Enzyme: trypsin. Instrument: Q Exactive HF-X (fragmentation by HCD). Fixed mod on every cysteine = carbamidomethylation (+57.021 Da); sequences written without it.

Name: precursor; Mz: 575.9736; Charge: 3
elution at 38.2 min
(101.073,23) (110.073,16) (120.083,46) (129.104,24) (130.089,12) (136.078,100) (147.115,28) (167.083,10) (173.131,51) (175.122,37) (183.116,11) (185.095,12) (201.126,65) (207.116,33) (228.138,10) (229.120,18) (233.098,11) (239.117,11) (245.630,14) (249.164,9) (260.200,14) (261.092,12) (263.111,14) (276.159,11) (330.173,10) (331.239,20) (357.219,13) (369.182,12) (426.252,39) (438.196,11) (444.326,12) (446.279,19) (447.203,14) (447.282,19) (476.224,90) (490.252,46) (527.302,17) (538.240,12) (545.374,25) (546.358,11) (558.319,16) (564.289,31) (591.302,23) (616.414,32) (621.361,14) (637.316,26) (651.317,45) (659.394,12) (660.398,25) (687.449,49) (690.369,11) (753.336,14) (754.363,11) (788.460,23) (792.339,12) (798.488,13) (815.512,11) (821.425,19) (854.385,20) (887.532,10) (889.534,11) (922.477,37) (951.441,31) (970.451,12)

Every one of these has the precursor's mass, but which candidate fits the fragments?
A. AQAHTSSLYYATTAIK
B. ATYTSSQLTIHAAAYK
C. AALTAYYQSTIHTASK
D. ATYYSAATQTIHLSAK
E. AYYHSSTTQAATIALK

Select E (AYYHSSTTQAATIALK). Looking at matched b and y ions, we get 3 for A, 2 for B, 4 for C, 1 for D and 8 for E.

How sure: very high
Ion assignments:
mz,ion
147.115,y1
260.200,y2
331.239,y3
444.326,y4
545.374,y5
616.414,y6
687.449,y7
815.512,y8
129.104,y1-H2O
130.089,y1-NH3
798.488,y8-NH3
792.339,b7-H2O
447.203,b8-H2O²⁺
207.116,a2
357.219,int(AATI)
101.073,Q immonium
110.073,H immonium
136.078,Y immonium
Probably mixed in: THNQGVFDAYTPAM[Oxidation]R, charge 3, m/z 575.28; its peaks: y1 175.122, b2 239.117, y4 490.252, y5 591.302, b6 637.316, y6 754.363, b9 970.451